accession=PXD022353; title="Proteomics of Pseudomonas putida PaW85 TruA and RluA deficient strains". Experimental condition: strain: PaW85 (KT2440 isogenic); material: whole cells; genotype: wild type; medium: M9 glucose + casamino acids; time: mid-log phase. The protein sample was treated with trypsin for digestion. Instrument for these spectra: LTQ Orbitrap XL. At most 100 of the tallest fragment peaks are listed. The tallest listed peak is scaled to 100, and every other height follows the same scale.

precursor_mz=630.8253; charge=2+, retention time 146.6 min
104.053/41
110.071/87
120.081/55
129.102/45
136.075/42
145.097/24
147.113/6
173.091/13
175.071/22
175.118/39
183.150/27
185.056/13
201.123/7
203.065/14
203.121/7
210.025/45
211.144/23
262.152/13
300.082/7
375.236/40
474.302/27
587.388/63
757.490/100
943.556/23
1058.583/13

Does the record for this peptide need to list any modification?
No reportable modification.

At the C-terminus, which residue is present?
Arginine (R)

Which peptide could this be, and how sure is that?
  DSDGEGLLVLSR | 0.99

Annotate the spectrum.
[(175.118, "y1+"), (262.152, "y2+"), (375.236, "y3+"), (474.302, "y4+"), (587.388, "y5+"), (757.490, "y7+"), (943.556, "y9+"), (1058.583, "y10+"), (203.065, "b2+"), (185.056, "b2-H2O+"), (300.082, "b3-H2O+"), (175.071, "a2+"), (201.123, "LS internal")]

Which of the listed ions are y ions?
y1, y2, y3, y4, y5, y7, y9 and y10.

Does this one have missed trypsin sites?
None were missed.